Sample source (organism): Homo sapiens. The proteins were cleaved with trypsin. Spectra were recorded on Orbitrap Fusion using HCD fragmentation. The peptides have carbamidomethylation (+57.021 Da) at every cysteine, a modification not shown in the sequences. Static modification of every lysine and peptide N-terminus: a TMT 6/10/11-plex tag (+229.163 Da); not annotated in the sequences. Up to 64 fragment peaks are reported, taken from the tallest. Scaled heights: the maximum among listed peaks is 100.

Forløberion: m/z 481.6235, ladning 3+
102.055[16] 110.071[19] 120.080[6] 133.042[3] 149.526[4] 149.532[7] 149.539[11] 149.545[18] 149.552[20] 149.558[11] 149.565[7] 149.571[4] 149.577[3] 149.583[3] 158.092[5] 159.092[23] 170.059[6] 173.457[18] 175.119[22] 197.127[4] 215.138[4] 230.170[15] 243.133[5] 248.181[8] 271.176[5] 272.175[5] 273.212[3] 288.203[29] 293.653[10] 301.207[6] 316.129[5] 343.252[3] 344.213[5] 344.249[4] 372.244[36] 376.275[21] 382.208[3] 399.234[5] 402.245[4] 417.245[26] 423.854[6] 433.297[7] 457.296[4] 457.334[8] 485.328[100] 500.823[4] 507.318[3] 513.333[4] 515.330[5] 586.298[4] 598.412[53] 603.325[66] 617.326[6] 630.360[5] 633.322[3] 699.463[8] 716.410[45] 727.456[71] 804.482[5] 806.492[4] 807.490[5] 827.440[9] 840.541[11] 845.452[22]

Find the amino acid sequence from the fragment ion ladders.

The precursor ion (m/z 481.6235, charge 3+) has a neutral mass of 1441.849 Da.

y series (read from the C-terminus; start 19.018, water plus a proton):
y1 175.119: +156.101 = R
y2 288.203: +113.084 = L/I
y3 417.245: +129.042 = E
y4 603.325: +186.080 = W
y5 716.410: +113.085 = L/I
y6 845.452: +129.042 = E
What remains between the final y ion and the whole peptide (MH+)? 597.40 = a gap, not read here

Reading from the N-terminal end, the b series starts at a proton (1.007):
b1 301.207: +300.200 = A with the terminal +229.16
b2 372.244: +71.037 = A
b3 485.328: +113.084 = L/I
b4 598.412: +113.084 = L/I
b5 727.456: +129.044 = E
b6 840.541: +113.085 = L/I

The match is AALLELWELR (calculated mass 1441.850 Da). The masses do not tell L from I, so that choice is not read from the ladders.

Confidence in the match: 99%
Explained peaks: 175.119 is y1 +R, 288.203 is y2 +L, 417.245 is y3 +E, 603.325 is y4 +W, 716.410 is y5 +L, 845.452 is y6 +E, 301.207 is b1 +A, 372.244 is b2 +A, 485.328 is b3 +L, 598.412 is b4 +L, 727.456 is b5 +E, 840.541 is b6 +L, 158.092 is y1-NH3, 271.176 is y2-NH3, 399.234 is y3-H2O, 586.298 is y4-NH3, 293.653 is y4-NH3++, 827.440 is y6-H2O, 273.212 is a1, 344.249 is a2, 457.334 is a3, 699.463 is a5, 215.138 is LE-CO internal, 243.133 is LE internal, 316.129 is WE internal, 102.055 is imm. E, 159.092 is imm. W, 230.170 is intact tag